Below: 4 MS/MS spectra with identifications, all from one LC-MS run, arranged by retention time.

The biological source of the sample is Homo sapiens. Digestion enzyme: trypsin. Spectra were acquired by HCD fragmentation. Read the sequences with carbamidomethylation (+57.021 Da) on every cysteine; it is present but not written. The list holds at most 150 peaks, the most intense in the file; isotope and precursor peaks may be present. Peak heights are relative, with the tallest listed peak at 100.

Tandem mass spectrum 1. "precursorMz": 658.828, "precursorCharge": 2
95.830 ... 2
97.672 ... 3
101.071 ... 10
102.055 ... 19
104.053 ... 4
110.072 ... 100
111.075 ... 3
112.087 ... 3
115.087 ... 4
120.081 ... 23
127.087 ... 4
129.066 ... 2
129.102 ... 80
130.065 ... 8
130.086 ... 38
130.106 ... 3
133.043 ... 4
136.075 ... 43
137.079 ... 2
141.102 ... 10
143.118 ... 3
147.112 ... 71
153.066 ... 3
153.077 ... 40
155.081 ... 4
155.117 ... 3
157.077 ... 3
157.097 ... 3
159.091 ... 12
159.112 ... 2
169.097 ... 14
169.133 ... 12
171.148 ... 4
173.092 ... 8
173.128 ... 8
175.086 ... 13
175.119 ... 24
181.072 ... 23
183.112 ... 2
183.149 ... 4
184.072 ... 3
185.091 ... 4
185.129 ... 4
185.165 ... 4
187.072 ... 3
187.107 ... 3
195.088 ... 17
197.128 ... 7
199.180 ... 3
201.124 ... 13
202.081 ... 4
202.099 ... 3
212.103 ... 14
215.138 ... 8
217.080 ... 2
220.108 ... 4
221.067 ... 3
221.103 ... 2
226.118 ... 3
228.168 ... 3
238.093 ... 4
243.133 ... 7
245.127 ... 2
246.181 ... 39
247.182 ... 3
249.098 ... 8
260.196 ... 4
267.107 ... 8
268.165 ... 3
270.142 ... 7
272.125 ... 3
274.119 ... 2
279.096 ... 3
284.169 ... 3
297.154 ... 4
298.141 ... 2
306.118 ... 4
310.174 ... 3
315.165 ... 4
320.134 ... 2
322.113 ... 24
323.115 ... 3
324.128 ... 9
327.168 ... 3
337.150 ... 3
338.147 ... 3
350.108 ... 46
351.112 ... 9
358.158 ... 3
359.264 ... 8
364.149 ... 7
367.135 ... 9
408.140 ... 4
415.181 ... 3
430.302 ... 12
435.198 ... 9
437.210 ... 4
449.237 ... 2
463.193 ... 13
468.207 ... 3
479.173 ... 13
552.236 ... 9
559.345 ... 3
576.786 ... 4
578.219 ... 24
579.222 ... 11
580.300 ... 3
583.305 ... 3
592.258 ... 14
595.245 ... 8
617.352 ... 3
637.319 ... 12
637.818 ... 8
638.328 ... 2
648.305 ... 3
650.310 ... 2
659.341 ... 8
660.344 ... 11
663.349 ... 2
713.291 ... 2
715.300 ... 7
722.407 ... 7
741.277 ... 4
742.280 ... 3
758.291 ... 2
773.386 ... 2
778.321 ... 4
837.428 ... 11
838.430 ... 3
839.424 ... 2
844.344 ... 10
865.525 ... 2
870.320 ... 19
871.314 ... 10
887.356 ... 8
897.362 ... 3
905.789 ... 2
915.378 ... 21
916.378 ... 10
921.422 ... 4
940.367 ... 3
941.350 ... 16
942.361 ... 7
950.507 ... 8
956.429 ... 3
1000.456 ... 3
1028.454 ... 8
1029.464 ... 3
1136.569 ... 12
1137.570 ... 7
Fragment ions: 147.112 y1 | 246.181 y2 | 359.264 y3 | 430.302 y4 | 559.345 y5 | 722.407 y6 | 837.428 y7 | 950.507 y8 | 1136.569 y10 | 181.072 b1 | 238.093 b2 | 367.135 b3 | 595.245 b5 | 887.356 b7 | 129.102 y1-H2O | 130.086 y1-NH3 | 228.168 y2-H2O | 940.367 b8-H2O | 153.077 a1 | 650.310 precursor-NH3^2+ | 358.158 EID internal | 364.149 YEA internal | 408.140 DYE internal | 415.181 GEID internal | 479.173 DYEA internal | 102.055 imm E | 110.072 imm H | 136.075 imm Y | 111.075 imm H 13C | 130.106 y1-H2O 13C | 137.079 imm Y 13C | 247.182 y2 13C | 838.430 y7 13C | 1137.570 y10 13C
Call: [Carbamyl]-HGEIDYEAIVK - high, 99%
Order not fixed by the main ion series: none

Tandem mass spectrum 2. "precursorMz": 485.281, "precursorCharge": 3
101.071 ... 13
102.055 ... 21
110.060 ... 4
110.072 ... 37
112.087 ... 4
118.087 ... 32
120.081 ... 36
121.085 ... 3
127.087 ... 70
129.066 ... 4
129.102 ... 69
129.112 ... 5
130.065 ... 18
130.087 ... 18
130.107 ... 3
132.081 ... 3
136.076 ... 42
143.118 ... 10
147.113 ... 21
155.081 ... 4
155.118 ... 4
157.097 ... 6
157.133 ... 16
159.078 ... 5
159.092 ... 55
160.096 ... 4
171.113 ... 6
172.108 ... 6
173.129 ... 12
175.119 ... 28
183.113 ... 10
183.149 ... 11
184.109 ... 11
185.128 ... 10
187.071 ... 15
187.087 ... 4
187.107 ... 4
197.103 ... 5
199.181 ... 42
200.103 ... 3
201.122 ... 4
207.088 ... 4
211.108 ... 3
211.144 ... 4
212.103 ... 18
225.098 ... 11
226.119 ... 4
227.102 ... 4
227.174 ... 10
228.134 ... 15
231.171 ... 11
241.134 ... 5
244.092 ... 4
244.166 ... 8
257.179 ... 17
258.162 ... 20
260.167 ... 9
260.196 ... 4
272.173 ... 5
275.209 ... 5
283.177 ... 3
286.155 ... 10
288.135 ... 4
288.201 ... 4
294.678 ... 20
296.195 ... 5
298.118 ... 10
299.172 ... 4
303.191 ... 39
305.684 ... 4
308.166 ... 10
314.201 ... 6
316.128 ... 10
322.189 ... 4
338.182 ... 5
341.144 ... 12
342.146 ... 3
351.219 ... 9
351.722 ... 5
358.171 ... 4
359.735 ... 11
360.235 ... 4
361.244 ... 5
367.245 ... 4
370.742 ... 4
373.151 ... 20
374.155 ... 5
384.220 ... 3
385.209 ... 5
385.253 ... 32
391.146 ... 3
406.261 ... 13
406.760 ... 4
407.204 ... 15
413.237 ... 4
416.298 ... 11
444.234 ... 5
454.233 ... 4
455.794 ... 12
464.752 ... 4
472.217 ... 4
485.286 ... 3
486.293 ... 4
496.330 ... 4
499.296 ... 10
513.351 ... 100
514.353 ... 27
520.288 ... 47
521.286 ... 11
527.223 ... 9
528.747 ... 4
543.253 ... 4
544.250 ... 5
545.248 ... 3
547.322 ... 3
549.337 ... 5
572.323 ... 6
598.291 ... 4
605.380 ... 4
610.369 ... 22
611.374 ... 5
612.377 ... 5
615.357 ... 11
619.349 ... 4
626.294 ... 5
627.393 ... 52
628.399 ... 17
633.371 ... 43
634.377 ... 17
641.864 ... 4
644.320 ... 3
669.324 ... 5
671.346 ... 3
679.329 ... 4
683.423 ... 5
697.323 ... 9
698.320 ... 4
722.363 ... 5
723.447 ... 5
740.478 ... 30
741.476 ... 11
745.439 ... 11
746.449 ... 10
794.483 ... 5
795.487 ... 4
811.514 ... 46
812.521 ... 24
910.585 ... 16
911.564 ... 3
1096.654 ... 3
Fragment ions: 147.113 y1 | 416.298 y3 | 513.351 y4 | 257.179 y4^2+ | 627.393 y5 | 314.201 y5^2+ | 740.478 y6 | 370.742 y6^2+ | 811.514 y7 | 406.261 y7^2+ | 910.585 y8 | 455.794 y8^2+ | 1096.654 y9 | 641.864 y11^2+ | 172.108 b1 | 358.171 b3 | 544.250 b4 | 129.102 y1-H2O | 130.087 y1-NH3 | 610.369 y5-NH3 | 305.684 y5-NH3^2+ | 723.447 y6-NH3 | 794.483 y7-NH3 | 212.103 b2-NH3 | 341.144 b3-NH3 | 527.223 b4-NH3 | 626.294 b5-NH3 | 299.172 ALN internal | 367.245 PLR internal | 373.151 GEW internal | 472.217 GEWV internal | 102.055 imm E | 112.087 imm R-NH3 | 159.092 imm W | 160.096 imm W 13C | 342.146 b3-NH3 13C | 374.155 GEW internal 13C | 406.760 y7^2+ 13C | 514.353 y4 13C | 545.248 b4 13C | 611.374 y5-NH3 13C | 628.399 y5 13C | 741.476 y6 13C | 795.487 y7-NH3 13C | 812.521 y7 13C
Call: [Carbamyl]-KGEWVALNPLRK - high, 99%
Order not fixed by the main ion series: G2-E3, L10-R11

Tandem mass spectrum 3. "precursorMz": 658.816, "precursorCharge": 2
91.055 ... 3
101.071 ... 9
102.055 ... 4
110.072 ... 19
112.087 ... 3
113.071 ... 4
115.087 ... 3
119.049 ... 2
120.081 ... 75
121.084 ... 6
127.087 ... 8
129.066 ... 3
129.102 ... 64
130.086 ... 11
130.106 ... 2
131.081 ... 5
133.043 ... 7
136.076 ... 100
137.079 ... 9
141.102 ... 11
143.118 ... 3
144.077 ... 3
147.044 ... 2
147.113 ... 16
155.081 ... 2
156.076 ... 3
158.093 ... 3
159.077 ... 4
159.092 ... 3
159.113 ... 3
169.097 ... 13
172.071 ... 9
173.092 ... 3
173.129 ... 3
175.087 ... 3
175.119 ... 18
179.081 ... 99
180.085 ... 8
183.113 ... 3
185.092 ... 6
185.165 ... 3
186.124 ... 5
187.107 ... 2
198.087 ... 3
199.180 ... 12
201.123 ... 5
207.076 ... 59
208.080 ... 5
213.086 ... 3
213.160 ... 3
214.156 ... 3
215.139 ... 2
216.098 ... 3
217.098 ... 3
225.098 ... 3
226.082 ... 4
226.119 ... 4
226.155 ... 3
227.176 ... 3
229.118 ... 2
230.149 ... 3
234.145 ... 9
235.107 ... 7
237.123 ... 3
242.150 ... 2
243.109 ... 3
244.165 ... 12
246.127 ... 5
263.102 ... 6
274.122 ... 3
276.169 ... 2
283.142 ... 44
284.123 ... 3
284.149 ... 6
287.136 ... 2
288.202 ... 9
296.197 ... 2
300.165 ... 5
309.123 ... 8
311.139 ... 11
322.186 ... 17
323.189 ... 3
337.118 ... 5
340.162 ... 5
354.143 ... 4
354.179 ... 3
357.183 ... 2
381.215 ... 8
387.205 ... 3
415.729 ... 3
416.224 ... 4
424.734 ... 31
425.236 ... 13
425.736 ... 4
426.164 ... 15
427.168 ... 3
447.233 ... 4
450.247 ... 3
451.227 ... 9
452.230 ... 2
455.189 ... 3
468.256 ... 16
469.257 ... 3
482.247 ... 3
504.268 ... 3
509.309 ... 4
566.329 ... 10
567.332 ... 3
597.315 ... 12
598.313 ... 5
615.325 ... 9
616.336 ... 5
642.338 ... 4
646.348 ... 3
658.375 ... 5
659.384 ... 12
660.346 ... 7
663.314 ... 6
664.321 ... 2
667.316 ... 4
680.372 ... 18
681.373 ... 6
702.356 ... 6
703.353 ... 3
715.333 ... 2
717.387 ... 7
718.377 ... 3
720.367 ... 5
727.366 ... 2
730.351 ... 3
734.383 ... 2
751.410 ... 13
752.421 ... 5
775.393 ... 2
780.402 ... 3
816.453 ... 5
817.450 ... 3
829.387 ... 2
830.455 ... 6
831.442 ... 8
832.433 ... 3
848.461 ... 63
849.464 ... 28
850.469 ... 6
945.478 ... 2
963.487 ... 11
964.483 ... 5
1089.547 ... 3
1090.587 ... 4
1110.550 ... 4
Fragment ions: 147.113 y1 | 234.145 y2 | 381.215 y3 | 509.309 y4 | 566.329 y5 | 680.372 y6 | 751.410 y7 | 848.461 y8 | 424.734 y8^2+ | 963.487 y9 | 482.247 y9^2+ | 1110.550 y10 | 207.076 b1 | 354.143 b2 | 129.102 y1-H2O | 130.086 y1-NH3 | 734.383 y7-NH3 | 830.455 y8-H2O | 831.442 y8-NH3 | 415.729 y8-H2O^2+ | 416.224 y8-NH3^2+ | 945.478 y9-H2O | 179.081 a1 | 141.102 PA-CO internal | 144.077 NG-CO internal | 169.097 PA internal | 172.071 NG internal | 185.092 DP-CO internal | 186.124 GK internal | 213.086 DP internal | 217.098 FS-H2O internal | 235.107 FS internal | 243.109 ANG internal | 263.102 FD internal | 276.169 KF internal | 283.142 PAN internal | 284.123 DPA internal | 300.165 NGK internal | 340.162 PANG internal | 447.233 NGKF internal | 468.256 PANGK internal | 615.325 PANGKF internal | 120.081 imm F | 136.076 imm Y | 121.084 imm F 13C | 130.106 y1-H2O 13C | 137.079 imm Y 13C | 180.085 a1 13C | 208.080 b1 13C | 425.236 y8^2+ 13C | 425.736 y8^2+ 13C2 | 469.257 PANGK internal 13C | 567.332 y5 13C | 681.373 y6 13C | 849.464 y8 13C | 850.469 y8 13C2 | 964.483 y9 13C
Call: [Carbamyl]-YFDPANGKFSK - high, 99%
Order not fixed by the main ion series: none

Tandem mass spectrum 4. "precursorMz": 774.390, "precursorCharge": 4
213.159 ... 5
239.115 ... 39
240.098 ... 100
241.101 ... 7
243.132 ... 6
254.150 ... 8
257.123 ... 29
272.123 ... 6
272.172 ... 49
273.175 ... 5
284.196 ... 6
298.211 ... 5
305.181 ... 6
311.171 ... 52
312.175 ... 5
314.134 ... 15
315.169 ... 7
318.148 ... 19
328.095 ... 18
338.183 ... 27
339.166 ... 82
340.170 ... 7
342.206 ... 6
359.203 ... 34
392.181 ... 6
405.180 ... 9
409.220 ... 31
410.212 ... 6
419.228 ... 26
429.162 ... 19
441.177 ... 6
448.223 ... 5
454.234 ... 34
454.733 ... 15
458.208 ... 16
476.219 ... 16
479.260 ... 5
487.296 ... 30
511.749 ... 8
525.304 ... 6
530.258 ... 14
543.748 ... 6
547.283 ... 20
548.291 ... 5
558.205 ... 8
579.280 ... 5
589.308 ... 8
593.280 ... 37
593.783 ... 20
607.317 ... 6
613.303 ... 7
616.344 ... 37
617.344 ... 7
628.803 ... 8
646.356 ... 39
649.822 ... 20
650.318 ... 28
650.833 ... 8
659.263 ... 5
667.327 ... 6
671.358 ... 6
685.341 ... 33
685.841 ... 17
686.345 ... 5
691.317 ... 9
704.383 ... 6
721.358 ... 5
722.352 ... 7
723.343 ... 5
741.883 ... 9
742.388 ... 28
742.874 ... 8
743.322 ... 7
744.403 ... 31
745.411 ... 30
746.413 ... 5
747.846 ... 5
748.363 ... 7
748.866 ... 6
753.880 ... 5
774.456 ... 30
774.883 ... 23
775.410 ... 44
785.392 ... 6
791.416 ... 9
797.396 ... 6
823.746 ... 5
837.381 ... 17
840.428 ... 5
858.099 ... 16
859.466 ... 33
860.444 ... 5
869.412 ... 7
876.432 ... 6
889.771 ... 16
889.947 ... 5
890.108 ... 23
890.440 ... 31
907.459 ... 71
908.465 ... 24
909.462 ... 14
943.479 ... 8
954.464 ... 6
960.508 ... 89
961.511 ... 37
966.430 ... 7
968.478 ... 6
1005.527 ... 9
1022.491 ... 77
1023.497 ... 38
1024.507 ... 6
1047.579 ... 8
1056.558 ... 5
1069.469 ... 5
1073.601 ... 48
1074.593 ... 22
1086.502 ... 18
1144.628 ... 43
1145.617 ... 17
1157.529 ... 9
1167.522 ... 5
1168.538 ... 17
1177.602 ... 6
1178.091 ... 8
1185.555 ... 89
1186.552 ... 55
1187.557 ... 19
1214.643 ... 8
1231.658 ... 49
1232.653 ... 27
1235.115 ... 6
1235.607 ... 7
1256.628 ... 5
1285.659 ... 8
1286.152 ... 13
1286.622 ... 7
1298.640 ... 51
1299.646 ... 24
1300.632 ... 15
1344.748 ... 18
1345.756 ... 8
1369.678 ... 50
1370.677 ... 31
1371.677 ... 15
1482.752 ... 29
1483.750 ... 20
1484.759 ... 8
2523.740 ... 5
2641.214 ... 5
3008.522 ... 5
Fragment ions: 272.172 y2 | 359.203 y3 | 487.296 y4 | 616.344 y5 | 744.403 y6 | 907.459 y7 | 454.234 y7^2+ | 1022.491 y8 | 511.749 y8^2+ | 1185.555 y9 | 593.280 y9^2+ | 1298.640 y10 | 649.822 y10^2+ | 1369.678 y11 | 685.341 y11^2+ | 1482.752 y12 | 741.883 y12^2+ | 791.416 y13^2+ | 1177.602 y20^2+ | 785.392 y20^3+ | 1235.115 y21^2+ | 823.746 y21^3+ | 889.771 y23^3+ | 257.123 b2 | 1167.522 y9-H2O | 1168.538 y9-NH3 | 239.115 b2-H2O | 240.098 b2-NH3 | 338.183 b3-H2O | 339.166 b3-NH3 | 409.220 b4-H2O | 607.317 b6-H2O | 722.352 b7-H2O | 723.343 b7-NH3 | 837.381 b8-H2O | 966.430 b9-H2O | 691.317 b13-H2O^2+ | 747.846 b14-H2O^2+ | 748.363 b14-NH3^2+ | 797.396 b15-H2O^2+ | 889.947 b17-NH3^2+ | 213.159 LV internal | 243.132 EL internal | 284.196 VLA internal | 298.211 LAL internal | 314.134 PTD internal | 315.169 GKE internal | 392.181 LYD internal | 429.162 PTDD internal | 558.205 PTDDE internal | 241.101 b2-NH3 13C | 273.175 y2 13C | 340.170 b3-NH3 13C | 454.733 y7^2+ 13C | 593.783 y9^2+ 13C | 617.344 y5 13C | 650.318 y10^2+ 13C | 685.841 y11^2+ 13C | 686.345 y11^2+ 13C2 | 742.388 y12^2+ 13C | 745.411 y6 13C | 746.413 y6 13C2 | 748.866 b14-NH3^2+ 13C | 890.108 y23^3+ 13C | 890.440 y23^3+ 13C2 | 908.465 y7 13C | 909.462 y7 13C2 | 1023.497 y8 13C | 1024.507 y8 13C2 | 1186.552 y9 13C | 1187.557 y9 13C2 | 1235.607 y21^2+ 13C | 1299.646 y10 13C | 1370.677 y11 13C | 1371.677 y11 13C2 | 1483.750 y12 13C | 1484.759 y12 13C2
Call: QQVAPTDDETGKELVLALYDYQEKSPR with an M+1 precursor - fairly high, 90%
Order not fixed by the main ion series: V3-A4, P5-T6, D8-L14, P26-R27
Probable second peptide in the scan: GM[Oxidation]LSAITNVVQNTGK [z=2] - 305.181 y3 | 318.148 b3 | 405.180 b4 | 419.228 y4 | 476.219 b5 | 547.283 y5 | 646.356 y6 | 859.466 y8 | 960.508 y9 | 1073.601 y10 | 1144.628 y11 | 1231.658 y12 | 1344.748 y13